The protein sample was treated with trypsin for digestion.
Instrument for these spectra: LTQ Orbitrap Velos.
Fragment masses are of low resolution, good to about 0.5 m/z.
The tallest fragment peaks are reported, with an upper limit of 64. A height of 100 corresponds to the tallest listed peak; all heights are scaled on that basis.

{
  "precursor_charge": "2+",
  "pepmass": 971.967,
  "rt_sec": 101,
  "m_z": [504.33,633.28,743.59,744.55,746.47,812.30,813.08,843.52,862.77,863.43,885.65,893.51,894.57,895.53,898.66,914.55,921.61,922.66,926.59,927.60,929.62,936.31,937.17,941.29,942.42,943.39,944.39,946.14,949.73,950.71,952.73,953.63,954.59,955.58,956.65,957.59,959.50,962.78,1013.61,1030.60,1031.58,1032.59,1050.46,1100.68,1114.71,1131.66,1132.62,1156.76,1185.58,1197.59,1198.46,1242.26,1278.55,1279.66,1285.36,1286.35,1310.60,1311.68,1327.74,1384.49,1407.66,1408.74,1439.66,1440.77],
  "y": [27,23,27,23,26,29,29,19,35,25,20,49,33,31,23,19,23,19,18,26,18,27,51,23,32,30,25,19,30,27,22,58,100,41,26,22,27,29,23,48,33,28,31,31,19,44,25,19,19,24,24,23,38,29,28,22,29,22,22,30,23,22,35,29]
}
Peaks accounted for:
504.33	y4
633.28	y5
746.47	y6
812.30	b7
893.51	y7
894.57	y7 iso1
1030.60	y8
1031.58	y8 iso1
1050.46	b9
1131.66	y9
1132.62	y9 iso1
1197.59	b10
1278.55	y10
1279.66	y10 iso1
1310.60	b11
1311.68	b11 iso1
1407.66	y11
1408.74	y11 iso1
1439.66	b12
1440.77	b12 iso1
Sequence: AFTSEEFTHFLEE(me)LTK [moderate]